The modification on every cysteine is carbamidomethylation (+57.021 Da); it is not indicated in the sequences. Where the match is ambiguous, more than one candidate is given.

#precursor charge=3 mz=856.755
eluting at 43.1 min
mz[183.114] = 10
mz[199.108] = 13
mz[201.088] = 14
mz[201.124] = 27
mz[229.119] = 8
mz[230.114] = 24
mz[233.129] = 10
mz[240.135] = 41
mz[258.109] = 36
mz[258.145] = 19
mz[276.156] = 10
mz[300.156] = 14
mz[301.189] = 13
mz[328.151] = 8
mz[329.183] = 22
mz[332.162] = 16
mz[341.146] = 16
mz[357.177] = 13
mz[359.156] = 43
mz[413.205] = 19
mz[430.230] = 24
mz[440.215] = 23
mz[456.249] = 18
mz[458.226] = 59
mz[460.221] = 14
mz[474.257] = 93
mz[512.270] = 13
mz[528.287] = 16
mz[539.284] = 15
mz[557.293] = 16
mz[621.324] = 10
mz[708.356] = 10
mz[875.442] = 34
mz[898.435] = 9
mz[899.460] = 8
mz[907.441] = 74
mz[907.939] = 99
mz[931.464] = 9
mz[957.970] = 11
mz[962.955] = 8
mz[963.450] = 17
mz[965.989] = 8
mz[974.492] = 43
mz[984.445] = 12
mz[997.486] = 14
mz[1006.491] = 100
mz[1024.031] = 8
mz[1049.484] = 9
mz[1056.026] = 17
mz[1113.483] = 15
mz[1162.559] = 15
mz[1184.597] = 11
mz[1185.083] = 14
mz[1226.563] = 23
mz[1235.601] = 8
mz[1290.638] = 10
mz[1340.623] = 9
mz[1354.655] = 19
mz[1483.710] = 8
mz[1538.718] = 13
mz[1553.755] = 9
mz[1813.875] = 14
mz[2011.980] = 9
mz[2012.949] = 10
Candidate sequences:
* VTGAEVPTPYAQKLEEM[Oxidation]SFPTEK - secure, 99%
Modifications: oxidation on M17 | Formula: C114H178N26O39S | Calculated mass: 2567.2465 Da | Bonds covered: 16 of 22 | Neutral mass: 2567.243 Da | Order taken from the database: V1-T2, P9-Y10, A11-Q12, E16-M17, P20-T21, E22-K23
Fragment annotation: 276.16 [y2] | 474.26 [y4] | 621.32 [y5] | 708.36 [y6] | 984.45 [y8] | 1113.48 [y9] | 1226.56 [y10] | 1354.66 [y11] | 1553.76 [y13] | 1813.88 [y15] | 907.44 [y15++] | 957.97 [y16++] | 2011.98 [y17] | 1006.49 [y17++] | 1056.03 [y18++] | 201.12 [b2] | 258.15 [b3] | 329.18 [b4] | 458.23 [b5] | 557.29 [b6] | 456.25 [y4-H2O] | 229.12 [y4-NH3++] | 1049.48 [y9-CH4SO] | 1162.56 [y10-CH4SO] | 875.44 [y15-CH4SO++] | 898.44 [y15-H2O++] | 974.49 [y17-CH4SO++] | 1024.03 [y18-CH4SO++] | 183.11 [b2-H2O] | 240.14 [b3-H2O] | 440.22 [b5-H2O] | 539.28 [b6-H2O] | 301.19 [a4] | 430.23 [a5] | 199.11 [int PT] | 201.09 [int AE] | 230.11 [int TGA] | 258.11 [int GAE] | 300.16 [int AEV] | 328.15 [int PTE] | 332.16 [int PYA] | 357.18 [int GAEV] | 359.16 [int TGAE] | 460.22 [int PYAQ] | 907.94 [y15++ isotope]

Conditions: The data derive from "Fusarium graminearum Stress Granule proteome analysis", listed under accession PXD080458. The sample was prepared from Fusarium graminearum. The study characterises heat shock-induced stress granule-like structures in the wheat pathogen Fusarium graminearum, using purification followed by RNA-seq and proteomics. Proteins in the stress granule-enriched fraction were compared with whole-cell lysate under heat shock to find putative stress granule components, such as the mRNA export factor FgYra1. The protein sample was treated with trypsin for digestion. The peptides were measured on Q Exactive.